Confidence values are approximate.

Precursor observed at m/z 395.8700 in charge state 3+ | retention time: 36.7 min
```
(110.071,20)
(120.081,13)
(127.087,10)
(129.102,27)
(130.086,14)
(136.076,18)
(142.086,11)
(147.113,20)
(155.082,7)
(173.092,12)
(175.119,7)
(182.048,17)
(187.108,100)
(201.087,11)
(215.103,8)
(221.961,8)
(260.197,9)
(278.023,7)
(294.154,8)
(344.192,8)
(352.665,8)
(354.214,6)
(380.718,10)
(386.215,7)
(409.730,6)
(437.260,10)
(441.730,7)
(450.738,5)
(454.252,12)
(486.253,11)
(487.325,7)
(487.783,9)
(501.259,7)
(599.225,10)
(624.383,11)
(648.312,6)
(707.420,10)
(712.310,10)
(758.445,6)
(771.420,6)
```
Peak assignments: 147.113 is y1, 260.197 is y2, 487.325 is y4, 624.383 is y5, 771.420 is y6, 386.215 is y6²⁺, 450.738 is y7²⁺, 486.253 is y8²⁺, 215.103 is b2, 129.102 is y1-H2O, 130.086 is y1-NH3, 707.420 is y6-CH4SO, 354.214 is y6-CH4SO²⁺, 441.730 is y7-H2O²⁺, 454.252 is y8-CH4SO²⁺, 187.108 is a2, 173.092 is internal-AE-CO, 201.087 is internal-AE, 110.071 is imm. H
Peptide matches:
  DVAEM(+15.99)HNILK (prob. 99%)
Mods: oxidation on M5
Molecular formula: C50H84N14O17S
Backbone bonds with an ion: 7 of 9
Precursor neutral mass: 1184.588 Da

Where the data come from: Sample: Homo sapiens. The study maps HLA class I peptides presented by primary hepatocytes isolated from liver tissue of patients with HBV infection and/or hepatocellular carcinoma, to find HBV-derived and tumour-associated antigen peptides for immunotherapy. Hepatocytes from tumour-free and tumour tissues were isolated without perfusion, HLA-I complexes were immunoprecipitated, and the eluted peptides were identified by LC-MS/MS. Recorded for this sample: extract: HLA-I bound peptides (immunoprecipitation). No protease was added before measurement. Which instrument and fragmentation? Orbitrap Fusion Lumos and HCD.